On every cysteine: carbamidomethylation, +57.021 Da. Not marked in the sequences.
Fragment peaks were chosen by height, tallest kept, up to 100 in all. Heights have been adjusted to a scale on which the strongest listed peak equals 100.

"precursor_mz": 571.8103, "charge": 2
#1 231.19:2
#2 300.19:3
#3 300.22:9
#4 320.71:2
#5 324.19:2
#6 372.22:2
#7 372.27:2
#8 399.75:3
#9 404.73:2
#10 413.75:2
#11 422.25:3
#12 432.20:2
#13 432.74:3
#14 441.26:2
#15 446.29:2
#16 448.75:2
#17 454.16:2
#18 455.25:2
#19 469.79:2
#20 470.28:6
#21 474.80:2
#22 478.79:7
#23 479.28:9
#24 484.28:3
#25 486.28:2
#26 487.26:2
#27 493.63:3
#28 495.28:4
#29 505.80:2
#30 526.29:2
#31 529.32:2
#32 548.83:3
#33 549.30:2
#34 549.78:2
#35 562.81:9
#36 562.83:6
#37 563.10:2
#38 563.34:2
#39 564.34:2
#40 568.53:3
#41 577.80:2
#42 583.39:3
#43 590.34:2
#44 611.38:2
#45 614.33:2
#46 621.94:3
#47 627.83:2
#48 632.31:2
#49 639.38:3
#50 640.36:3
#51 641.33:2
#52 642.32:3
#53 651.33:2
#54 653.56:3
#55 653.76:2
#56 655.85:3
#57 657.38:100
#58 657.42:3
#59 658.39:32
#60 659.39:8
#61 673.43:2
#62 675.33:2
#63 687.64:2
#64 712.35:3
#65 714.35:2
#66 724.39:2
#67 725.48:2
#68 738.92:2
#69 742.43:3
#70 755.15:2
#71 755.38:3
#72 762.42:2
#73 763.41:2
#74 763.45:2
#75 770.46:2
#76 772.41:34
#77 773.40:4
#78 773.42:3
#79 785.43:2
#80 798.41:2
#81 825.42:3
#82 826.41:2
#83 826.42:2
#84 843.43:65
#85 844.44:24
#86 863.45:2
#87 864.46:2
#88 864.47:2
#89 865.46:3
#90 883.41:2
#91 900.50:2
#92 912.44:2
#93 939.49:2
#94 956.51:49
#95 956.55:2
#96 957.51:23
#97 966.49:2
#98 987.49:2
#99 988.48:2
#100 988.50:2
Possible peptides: {"SVIADPRGNTL": "99%"}
Modified residues: none
Chemical formula: C48H83N15O17
Error: -2.7 ppm
Bonds covered: 5 of 10
Protein match: Endoplasmin (HSP90B1, P14625)
Species: Homo sapiens
Interpreted peaks: 300.22 b3+, 422.25 y8++, 478.79 y9++, 562.81 p-H2O++, 583.39 b6+, 639.38 y6-H2O+, 657.38 y6+, 755.38 y7-NH3+, 772.41 y7+, 773.40 y7+ 13C, 825.42 y8-H2O+, 843.43 y8+, 844.44 y8+ 13C, 956.51 y9+

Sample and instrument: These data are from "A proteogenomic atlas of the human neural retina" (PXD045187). Biological source: Homo sapiens. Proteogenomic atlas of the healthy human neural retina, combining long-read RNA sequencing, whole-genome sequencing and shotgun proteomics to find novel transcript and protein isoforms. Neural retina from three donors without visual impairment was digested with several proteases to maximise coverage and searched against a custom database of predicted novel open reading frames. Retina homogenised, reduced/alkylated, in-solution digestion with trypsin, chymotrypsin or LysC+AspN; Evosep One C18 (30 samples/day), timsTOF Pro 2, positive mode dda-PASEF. Sample details: material: neural retina; clinical group: healthy (no visual impairment). Cleavage enzyme: chymotrypsin. The instrument used was timsTOF Pro 2. Fragment tolerance: 0.5 m/z.